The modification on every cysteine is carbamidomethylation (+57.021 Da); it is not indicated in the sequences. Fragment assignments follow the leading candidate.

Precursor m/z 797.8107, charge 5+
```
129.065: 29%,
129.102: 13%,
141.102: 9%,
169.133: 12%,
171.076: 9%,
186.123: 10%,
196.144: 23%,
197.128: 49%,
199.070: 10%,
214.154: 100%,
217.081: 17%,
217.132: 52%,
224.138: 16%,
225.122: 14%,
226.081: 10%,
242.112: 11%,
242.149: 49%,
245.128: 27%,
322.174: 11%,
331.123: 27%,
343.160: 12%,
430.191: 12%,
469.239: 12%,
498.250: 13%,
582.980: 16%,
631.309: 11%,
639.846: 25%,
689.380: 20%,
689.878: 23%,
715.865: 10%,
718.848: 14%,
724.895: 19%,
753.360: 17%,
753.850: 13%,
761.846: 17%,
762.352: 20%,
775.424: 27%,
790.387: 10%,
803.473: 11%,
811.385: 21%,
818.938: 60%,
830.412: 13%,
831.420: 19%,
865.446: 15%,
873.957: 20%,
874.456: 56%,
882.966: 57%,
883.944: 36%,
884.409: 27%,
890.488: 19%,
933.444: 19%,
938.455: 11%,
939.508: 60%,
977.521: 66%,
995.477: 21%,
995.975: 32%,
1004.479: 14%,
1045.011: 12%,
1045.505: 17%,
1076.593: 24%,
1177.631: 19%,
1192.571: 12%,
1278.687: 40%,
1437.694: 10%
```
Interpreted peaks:
- y8, 890.488
- y9, 977.521
- y10, 1076.593
- y11, 1177.631
- y12, 1278.687
- y12^2, 639.846
- y13^2, 689.380
- y14^2, 724.895
- y15^2, 775.424
- y16^2, 818.938
- y17^2, 882.966
- y18^2, 939.508
- b2, 242.149
- b19^2, 1004.479
- y1-H2O, 129.102
- y17-H2O^2, 873.957
- y17-NH3^2, 874.456
- b2-H2O, 224.138
- b2-NH3, 225.122
- b3-NH3, 322.174
- b4-NH3, 469.239
- b16-H2O^2, 830.412
- b18-H2O^2, 938.455
- b19-H2O^2, 995.477
- b19-NH3^2, 995.975
- b20-H2O^2, 1045.011
- b20-NH3^2, 1045.505
- a2, 214.154
- internal SE-H2O, 199.070
- internal SE, 217.081
- internal PF-CO, 217.132
- internal PSG, 242.112
- internal PF, 245.128
- internal SEN, 331.123
- internal ENV, 343.160
- internal VSEN, 430.191
- y13^2+i, 689.878
Suggested sequence: QIPFPSGTPLHANSMVSENVIQSTAVTTVSSGTKEQIK isolated at M+1, 90%
Calculated mass: 3983.0310 Da
From protein: Aminoacyl tRNA synthase complex-interacting multifunctional protein 1 (AIMP1, Q12904)
Location: 77-114
Residues whose order the peaks leave open: Q1-I2, P3-N19, S31-K38

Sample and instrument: In terms of species, the sample is from Homo sapiens. enzyme=trypsin. Ions fragmented via HCD.